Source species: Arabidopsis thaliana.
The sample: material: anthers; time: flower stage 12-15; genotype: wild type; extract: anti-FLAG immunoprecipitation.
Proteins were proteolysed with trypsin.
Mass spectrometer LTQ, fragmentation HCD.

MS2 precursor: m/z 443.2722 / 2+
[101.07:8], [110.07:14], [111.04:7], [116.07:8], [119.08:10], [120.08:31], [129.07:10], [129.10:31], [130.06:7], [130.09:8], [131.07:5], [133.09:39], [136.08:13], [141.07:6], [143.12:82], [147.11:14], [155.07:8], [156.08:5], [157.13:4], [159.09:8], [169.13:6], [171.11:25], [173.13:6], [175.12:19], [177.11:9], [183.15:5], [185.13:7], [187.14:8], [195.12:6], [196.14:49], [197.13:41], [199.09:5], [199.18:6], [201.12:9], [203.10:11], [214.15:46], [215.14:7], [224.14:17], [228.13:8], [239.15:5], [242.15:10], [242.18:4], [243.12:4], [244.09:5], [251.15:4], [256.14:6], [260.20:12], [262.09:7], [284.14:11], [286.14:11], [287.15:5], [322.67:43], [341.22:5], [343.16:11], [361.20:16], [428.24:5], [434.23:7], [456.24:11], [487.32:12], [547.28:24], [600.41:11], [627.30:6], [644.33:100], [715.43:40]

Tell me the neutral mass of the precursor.
884.530 Da, which is the difference m/z − 1.00728 multiplied by 2.

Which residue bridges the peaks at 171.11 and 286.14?
gap=115.03; residue=aspartate (D); residue mass=115.03

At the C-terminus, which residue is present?
Lysine, K.

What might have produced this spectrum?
{"AVDLGGLLK": "almost certain, 99%"}

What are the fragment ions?
143.12 (a2), 715.43 (y7), 129.10 (y1-18), 171.11 (b2), 147.11 (y1), 260.20 (y2), 487.32 (y5), 456.24 (b5), 343.16 (DLGG internal), 286.14 (b3), 600.41 (y6), 228.13 (LGG internal), 130.09 (y1-17), 341.22 (LGGL internal), 242.18 (y2-18)

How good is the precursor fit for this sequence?
By calculation the m/z is 443.2738, which means an error of -3.7 ppm.

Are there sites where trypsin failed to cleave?
None.

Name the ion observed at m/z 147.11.
At m/z 147.11 the ion is y1, which denotes the last residue (K), charge 1+.